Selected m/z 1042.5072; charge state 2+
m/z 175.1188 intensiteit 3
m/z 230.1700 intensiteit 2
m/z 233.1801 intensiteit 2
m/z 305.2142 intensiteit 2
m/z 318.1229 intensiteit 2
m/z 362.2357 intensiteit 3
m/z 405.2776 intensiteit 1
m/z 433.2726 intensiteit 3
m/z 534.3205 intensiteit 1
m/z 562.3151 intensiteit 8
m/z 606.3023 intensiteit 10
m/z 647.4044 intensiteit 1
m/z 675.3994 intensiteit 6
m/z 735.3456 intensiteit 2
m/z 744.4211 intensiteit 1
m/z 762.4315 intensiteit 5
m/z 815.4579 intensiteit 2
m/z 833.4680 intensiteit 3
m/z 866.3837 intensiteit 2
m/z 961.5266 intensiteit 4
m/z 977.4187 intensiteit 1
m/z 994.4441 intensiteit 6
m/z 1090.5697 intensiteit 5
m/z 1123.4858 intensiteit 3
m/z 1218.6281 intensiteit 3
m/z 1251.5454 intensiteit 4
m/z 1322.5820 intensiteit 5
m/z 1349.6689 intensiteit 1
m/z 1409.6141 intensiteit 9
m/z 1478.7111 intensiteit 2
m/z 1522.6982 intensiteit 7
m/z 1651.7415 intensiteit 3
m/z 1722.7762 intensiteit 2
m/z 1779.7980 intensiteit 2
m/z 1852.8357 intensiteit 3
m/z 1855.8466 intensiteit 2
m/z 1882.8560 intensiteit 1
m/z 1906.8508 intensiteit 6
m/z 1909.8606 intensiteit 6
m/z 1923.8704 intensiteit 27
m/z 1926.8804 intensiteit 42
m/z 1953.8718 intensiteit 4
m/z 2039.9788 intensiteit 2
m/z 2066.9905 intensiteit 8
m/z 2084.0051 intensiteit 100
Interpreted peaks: 175.1188 (y1), 606.3023 (y5), 735.3456 (y6), 866.3837 (y7), 994.4441 (y8), 1123.4858 (y9), 1251.5454 (y10), 1322.5820 (y11), 1409.6141 (y12), 1522.6982 (y13), 1651.7415 (y14), 1722.7762 (y15), 362.2357 (b1), 433.2726 (b2), 562.3151 (b3), 675.3994 (b4), 762.4315 (b5), 833.4680 (b6), 961.5266 (b7), 1090.5697 (b8), 1218.6281 (b9), 1349.6689 (b10), 1478.7111 (b11), 318.1229 (y2-17), 977.4187 (y8-17), 744.4211 (b5-18), 815.4579 (b6-18), 405.2776 (a2), 534.3205 (a3), 647.4044 (a4), 2084.0051 (p), 305.2142 (cleaved tag)
Best hit: (+304.21)-GAELSAQEQMEGTLC(+57.02)R 0.99
PTMs: a TMTpro tag on the N-terminus and carbamidomethylation on C15; Share of listed intensity explained: 66%; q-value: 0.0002; Species: Rattus norvegicus; Observed mass: 2083.000 Da; Order not fixed by the main ion series: G12-C15

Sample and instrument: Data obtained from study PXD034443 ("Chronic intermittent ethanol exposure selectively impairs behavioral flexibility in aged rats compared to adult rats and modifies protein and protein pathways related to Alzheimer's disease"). The sample was taken from Rattus norvegicus. The sample: material: hippocampus; time: aged (70 weeks old at start); tmt mix: ethanol gavage and water gavage rats; fraction: 11. Digested with trypsin. Tandem mass spectra were obtained on Q Exactive HF.